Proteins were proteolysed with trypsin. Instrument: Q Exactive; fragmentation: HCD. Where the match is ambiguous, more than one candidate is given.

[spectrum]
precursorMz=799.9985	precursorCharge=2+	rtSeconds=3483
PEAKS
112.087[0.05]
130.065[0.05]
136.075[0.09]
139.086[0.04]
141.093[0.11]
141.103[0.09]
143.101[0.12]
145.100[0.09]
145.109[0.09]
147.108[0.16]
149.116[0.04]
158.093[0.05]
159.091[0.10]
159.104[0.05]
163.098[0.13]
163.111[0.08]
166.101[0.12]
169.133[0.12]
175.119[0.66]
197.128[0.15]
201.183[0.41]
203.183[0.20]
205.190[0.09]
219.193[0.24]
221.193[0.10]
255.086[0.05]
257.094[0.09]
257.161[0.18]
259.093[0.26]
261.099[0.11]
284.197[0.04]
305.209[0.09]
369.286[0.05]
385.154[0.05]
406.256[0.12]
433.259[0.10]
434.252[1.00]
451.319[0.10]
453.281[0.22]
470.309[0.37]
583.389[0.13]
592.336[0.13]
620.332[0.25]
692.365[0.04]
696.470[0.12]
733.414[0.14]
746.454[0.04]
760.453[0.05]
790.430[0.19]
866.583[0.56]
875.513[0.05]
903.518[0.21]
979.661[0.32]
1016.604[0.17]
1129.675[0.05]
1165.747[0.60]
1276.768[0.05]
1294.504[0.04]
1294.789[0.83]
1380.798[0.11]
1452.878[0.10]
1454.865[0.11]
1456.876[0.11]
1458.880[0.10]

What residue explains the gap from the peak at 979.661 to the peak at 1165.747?
The step is 186.086; tryptophan (W) has residue mass 186.079 and matches it.

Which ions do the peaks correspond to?
- 175.119: y1
- 470.309: y4
- 583.389: y5
- 696.470: y6
- 866.583: y8
- 979.661: y9
- 1165.747: y10
- 434.252: b1
- 620.332: b2
- 733.414: b3
- 790.430: b4
- 903.518: b5
- 1016.604: b6
- 1129.675: b7
- 158.093: y1-NH3
- 257.161: y2-NH3
- 453.281: y4-NH3
- 406.256: a1
- 592.336: a2
- 169.133: int PV-CO
- 197.128: int PV
- 284.197: int LGL
- 112.087: imm(R-NH3)
- 159.091: imm(W)
- 305.209: whole tag

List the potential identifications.
[iTRAQ8plex]-EWLGLLLPVVR 0.99

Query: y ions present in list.
y1, y4, y5, y6, y8, y9 and y10.

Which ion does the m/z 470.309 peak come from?
m/z 470.309 = y4; the last 4 residues (PVVR), charge 1+.

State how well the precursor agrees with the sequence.
Theoretical m/z 800.0004; mass error -2.4 ppm.